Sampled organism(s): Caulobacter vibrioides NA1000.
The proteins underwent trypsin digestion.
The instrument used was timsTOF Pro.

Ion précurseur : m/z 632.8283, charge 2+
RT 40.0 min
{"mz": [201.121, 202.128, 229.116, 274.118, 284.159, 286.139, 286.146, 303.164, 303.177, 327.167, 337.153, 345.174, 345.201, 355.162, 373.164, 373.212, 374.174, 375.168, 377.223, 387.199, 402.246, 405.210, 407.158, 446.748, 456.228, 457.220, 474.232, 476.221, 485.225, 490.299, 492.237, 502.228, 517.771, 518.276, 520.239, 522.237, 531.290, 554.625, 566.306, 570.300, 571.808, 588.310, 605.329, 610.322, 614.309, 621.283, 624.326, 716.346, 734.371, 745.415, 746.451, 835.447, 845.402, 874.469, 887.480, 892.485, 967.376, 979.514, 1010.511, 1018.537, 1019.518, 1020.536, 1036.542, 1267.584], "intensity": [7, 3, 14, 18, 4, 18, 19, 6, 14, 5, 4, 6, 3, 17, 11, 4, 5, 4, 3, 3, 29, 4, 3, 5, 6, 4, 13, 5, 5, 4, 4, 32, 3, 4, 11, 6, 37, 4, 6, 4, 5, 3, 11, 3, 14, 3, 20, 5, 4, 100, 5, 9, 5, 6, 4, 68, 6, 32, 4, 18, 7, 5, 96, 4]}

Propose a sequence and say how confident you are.
  DLGSFITEVQR	very high

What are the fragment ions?
a(2) = 201.121, b(2) = 229.116, b(3) = 286.139, y(2)-NH3 = 286.146, y(2) = 303.177, b(4)-H2O = 355.162, y(6) 2+ = 373.212, y(3) = 402.246, int LGSF = 405.210, y(7) 2+ = 446.748, b(5)-H2O = 502.228, b(5) = 520.239, y(4) = 531.290, y(10)-H2O 2+ = 566.306, parent-NH3 2+ = 624.326, b(7) = 734.371, y(6) = 745.415, b(8)-H2O = 845.402, y(7)-H2O = 874.469, y(7) = 892.485, y(8) = 979.514, y(9)-H2O = 1018.537, y(9)-NH3 = 1019.518, y(9) = 1036.542

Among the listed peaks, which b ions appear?
b2, b3, b5 and b7.